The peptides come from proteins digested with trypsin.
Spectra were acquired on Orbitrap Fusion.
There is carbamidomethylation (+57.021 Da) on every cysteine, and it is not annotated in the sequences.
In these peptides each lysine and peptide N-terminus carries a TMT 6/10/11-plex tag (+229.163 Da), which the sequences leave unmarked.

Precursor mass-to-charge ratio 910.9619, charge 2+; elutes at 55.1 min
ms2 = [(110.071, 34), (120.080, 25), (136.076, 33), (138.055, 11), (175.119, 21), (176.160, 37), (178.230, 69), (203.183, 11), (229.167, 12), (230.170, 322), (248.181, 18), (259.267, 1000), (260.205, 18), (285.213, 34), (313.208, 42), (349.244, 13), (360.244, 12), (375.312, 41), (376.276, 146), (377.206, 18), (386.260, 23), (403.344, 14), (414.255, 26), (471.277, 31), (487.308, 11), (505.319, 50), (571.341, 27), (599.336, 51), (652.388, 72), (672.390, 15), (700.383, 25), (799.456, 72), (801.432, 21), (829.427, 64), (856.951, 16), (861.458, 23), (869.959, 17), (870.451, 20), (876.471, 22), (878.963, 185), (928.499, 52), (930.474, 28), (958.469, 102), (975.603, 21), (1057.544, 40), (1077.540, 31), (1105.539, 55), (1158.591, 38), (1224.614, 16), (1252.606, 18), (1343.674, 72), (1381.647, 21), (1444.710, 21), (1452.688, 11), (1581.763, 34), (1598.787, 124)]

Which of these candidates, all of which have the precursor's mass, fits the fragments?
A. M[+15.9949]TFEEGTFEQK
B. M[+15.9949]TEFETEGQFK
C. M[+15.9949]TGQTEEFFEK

Result: C, M[+15.9949]TGQTEEFFEK. For the b and y ions, the match counts are 4 for A, 4 for B and 10 for C.

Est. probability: 99%
Peak annotations:
intact tag 230.170
precursor-CH4SO²⁺ 878.963
y1 376.276
b7-CH4SO 958.469
y3 652.388
y4 799.456
y9 1343.674
b6-CH4SO 829.427
b8-CH4SO 1105.539
y5 928.499
b4-CH4SO 599.336
y2 505.319
y6 1057.544
y7 1158.591
b3-CH4SO 471.277
b2-CH4SO 414.255
imm F 120.080
b5-CH4SO 700.383
b10-CH4SO 1381.647
y10 1444.710
b1 377.206
b9-CH4SO 1252.606
y2-H2O 487.308